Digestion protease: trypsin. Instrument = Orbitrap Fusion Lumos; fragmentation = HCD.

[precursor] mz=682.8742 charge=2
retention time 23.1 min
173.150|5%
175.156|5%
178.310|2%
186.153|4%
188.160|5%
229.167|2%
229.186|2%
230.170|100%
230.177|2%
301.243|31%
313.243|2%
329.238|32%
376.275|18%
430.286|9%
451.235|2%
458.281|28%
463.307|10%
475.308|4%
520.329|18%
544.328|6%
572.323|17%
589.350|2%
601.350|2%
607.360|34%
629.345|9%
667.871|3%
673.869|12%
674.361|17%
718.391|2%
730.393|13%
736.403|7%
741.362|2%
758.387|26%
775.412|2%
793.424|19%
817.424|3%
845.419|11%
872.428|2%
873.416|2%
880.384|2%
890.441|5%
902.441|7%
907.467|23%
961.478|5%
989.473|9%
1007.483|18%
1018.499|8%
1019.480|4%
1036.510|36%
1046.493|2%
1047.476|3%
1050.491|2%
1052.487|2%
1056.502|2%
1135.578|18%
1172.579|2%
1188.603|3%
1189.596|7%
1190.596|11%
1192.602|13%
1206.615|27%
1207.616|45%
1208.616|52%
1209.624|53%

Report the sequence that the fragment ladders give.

The precursor has m/z 682.8742 and charge 2+, which gives a neutral mass of 1363.734 Da.

For the y series, read from the C-terminus and start from water plus a proton (19.018):
y1 376.275: +357.257 = K(+229.16)
y2 463.307: +87.032 = S
y3 520.329: +57.022 = G
y4 607.360: +87.031 = S
y5 736.403: +129.043 = E
y6 793.424: +57.021 = G
y7 907.467: +114.043 = N
y8 1036.510: +129.043 = E
Spacing between the final y ion and MH+: 328.23 = V with the terminal +229.16

Take a proton (1.007) as the start and read the b series from the N-terminus:
b1 329.238: +328.231 = V with the terminal +229.16
b2 458.281: +129.043 = E
b3 572.323: +114.042 = N
b4 629.345: +57.022 = G
b5 758.387: +129.042 = E
b6 845.419: +87.032 = S
b7 902.441: +57.022 = G
b8 989.473: +87.032 = S
Whole peptide (MH+, less water) minus the last b ion: 357.26 = K(+229.16)

Spectrum assigned to (tmt)-VENGESGSK(tmt) (calc. 1363.735 Da).

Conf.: 99%
Explained peaks:
230.17: cleaved tag
1036.51: y(8)
607.36: y(4)
329.24: b(1)
301.24: a(1)
458.28: b(2)
758.39: b(5)
907.47: y(7)
793.42: y(6)
520.33: y(3)
376.28: y(1)
674.36: precursor-NH3²⁺
572.32: b(3)
730.39: a(5)
673.87: precursor-H2O²⁺
845.42: b(6)
463.31: y(2)
629.35: b(4)
430.29: a(2)
989.47: b(8)
1018.50: y(8)-H2O
902.44: b(7)
736.40: y(5)
544.33: a(3)
890.44: y(7)-NH3
961.48: a(8)
1019.48: y(8)-NH3
817.42: a(6)
775.41: y(6)-H2O
601.35: a(4)
589.35: y(4)-H2O
718.39: y(5)-H2O
741.36: b(5)-NH3